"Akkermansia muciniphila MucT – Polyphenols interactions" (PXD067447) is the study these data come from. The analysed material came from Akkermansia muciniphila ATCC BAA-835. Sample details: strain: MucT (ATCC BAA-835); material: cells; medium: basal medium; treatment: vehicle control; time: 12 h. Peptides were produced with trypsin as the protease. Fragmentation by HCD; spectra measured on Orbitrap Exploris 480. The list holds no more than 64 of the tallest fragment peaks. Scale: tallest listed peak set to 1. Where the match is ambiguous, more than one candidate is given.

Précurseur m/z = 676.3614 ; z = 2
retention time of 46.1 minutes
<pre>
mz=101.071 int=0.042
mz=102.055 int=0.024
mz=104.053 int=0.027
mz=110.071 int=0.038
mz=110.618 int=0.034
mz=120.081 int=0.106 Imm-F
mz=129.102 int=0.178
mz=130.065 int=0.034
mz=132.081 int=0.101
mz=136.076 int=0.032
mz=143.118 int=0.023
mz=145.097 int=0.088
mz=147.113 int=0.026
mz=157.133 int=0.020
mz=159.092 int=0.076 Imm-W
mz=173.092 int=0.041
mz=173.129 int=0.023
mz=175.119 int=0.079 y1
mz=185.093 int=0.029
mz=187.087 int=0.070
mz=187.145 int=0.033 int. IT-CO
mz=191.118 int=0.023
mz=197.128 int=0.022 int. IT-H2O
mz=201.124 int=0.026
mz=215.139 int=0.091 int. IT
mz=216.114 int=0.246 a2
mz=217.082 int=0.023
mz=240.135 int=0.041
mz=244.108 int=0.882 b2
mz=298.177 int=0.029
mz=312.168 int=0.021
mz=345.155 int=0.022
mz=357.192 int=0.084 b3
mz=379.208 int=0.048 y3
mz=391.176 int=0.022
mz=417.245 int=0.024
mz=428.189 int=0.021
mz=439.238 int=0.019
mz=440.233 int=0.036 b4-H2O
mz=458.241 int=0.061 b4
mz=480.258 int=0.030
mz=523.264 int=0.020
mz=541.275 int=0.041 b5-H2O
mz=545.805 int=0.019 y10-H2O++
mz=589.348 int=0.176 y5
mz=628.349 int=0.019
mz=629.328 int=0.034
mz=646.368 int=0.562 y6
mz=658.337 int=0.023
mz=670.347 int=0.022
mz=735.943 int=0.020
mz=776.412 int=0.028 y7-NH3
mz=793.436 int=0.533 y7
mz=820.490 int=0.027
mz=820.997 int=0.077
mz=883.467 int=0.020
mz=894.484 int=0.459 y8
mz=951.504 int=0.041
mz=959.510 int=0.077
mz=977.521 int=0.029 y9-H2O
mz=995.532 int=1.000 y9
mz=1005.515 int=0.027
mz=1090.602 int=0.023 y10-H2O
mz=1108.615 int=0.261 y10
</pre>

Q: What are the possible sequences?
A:
* GWITTFGPLGFR (confidence 99%)

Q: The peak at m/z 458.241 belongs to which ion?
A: The peak at m/z 458.241 comes from b4, that is, the first 4 residues (GWIT), charge 1+.

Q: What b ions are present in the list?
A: b2, b3 and b4.